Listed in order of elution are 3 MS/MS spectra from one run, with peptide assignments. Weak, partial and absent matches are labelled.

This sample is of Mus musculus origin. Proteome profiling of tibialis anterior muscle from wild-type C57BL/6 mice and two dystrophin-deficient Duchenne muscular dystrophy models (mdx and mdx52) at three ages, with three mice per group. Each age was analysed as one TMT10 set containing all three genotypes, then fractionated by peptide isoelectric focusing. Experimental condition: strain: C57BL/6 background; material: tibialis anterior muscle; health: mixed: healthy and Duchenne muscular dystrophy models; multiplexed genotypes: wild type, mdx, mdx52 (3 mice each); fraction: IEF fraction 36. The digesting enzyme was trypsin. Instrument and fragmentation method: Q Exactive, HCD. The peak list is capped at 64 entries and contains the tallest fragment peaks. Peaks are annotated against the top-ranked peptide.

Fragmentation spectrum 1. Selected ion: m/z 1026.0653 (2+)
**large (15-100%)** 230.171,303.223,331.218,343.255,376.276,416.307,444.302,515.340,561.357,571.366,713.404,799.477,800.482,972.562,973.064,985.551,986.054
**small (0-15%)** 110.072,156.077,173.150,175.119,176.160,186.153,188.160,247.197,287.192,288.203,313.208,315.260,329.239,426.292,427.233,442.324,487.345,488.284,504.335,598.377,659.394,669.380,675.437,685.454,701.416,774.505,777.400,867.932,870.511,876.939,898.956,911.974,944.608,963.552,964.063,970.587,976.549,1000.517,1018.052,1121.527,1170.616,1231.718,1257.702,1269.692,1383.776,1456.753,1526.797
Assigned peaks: 230.171 = cleaved tag, 303.223 = a1, 331.218 = b1, 376.276 = y1, 416.307 = a2, 426.292 = b2-H2O, 444.302 = b2, 487.345 = a3, 515.340 = b3, 598.377 = b4-CH4SO, 701.416 = y4-NH3, 713.404 = b5-CH4SO, 777.400 = b5, 800.482 = y5-NH3, 970.587 = y7-NH3, 1000.517 = b8-CH4SO, 1121.527 = b9, 1170.616 = b10-CH4SO, 1257.702 = y10-NH3, 1269.692 = b11-CH4SO
Assignment: [TMT6plex]-TIAM[Oxidation]DGTEGLVRGQ[Deamidated]K[TMT6plex] (90%)
Chemical formula: C81[13C]8H153N21[15N]2O29S
Share of listed intensity explained: 46%
Backbone bonds with an ion: 6 of 14

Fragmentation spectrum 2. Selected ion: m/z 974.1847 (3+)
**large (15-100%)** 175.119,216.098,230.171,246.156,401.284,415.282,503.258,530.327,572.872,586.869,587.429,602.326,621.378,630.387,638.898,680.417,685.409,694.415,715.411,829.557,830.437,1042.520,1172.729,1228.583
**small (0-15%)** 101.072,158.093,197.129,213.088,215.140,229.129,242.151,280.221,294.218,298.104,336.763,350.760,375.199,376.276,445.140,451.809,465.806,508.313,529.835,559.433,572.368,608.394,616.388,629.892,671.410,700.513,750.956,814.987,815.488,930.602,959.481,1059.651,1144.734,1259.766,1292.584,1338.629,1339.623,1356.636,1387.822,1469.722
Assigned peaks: none made
Assignment: unknown

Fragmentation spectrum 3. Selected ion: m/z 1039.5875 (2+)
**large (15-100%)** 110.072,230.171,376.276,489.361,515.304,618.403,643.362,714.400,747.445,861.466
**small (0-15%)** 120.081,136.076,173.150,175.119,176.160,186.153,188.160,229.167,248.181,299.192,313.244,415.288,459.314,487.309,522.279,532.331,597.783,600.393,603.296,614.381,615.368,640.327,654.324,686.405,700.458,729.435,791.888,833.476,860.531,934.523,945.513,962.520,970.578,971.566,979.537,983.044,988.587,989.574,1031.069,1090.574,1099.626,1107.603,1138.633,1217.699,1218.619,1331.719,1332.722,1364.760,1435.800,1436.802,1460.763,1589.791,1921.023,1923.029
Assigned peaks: 120.081 = imm F, 230.171 = cleaved tag, 376.276 = y1, 487.309 = a2, 489.361 = y2, 515.304 = b2, 600.393 = y3-H2O, 615.368 = a3, 618.403 = y3, 643.362 = b3, 686.405 = a4, 714.400 = b4, 729.435 = y4-H2O, 747.445 = y4, 833.476 = a5, 860.531 = y5, 861.466 = b5, 934.523 = a6, 962.520 = b6, 970.578 = y6-H2O, 971.566 = y6-NH3, 988.587 = y6, 1031.069 = precursor-NH3++, 1090.574 = b7, 1099.626 = y7-NH3, 1217.699 = y8, 1331.719 = b9, 1332.722 = b9 iso1, 1364.760 = y9, 1435.800 = y10, 1436.802 = y10 iso1, 1460.763 = b10, 1589.791 = b11
Assignment: [TMT6plex]-GK[Succinyl]QAFTQQIEELK[TMT6plex] (90%)
Chemical formula: C87[13C]8H154N20[15N]2O29
Share of listed intensity explained: 75%
Backbone bonds with an ion: 11 of 12